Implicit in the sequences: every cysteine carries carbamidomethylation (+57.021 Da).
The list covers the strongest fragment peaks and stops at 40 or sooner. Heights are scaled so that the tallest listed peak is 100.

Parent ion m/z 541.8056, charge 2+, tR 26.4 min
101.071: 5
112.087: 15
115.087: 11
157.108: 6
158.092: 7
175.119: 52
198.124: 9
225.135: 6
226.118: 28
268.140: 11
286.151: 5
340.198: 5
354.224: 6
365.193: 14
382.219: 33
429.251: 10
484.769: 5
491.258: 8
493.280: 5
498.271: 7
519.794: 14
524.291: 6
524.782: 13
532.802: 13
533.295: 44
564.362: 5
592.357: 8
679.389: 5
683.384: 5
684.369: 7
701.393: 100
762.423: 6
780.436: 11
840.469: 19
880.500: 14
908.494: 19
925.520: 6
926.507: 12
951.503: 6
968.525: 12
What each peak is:
| m/z | ion |
|---|---|
| 175.119 | y1+ |
| 491.258 | y5+ |
| 840.469 | y8+ |
| 592.357 | b5+ |
| 679.389 | b6+ |
| 340.198 | b6++ |
| 780.436 | b7+ |
| 908.494 | b9+ |
| 158.092 | y1-NH3+ |
| 286.151 | y3-NH3+ |
| 951.503 | y9-H2O+ |
| 762.423 | b7-H2O+ |
| 564.362 | a5+ |
| 880.500 | a9+ |
| 532.802 | precursor-H2O++ |
| 533.295 | precursor-NH3++ |
| 112.087 | imm. R-NH3 |
Putative peptide: LEVHLSTGAR [favoured, 80%]
Observed mass: 1081.597 Da

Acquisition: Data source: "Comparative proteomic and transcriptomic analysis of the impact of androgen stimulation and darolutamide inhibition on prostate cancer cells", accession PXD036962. The sample under study is from Homo sapiens. Sample details: strain: VCaP; material: prostate cancer cell line. Protease for the digest: trypsin. Precursors were fragmented using HCD; instrument: Q Exactive Plus.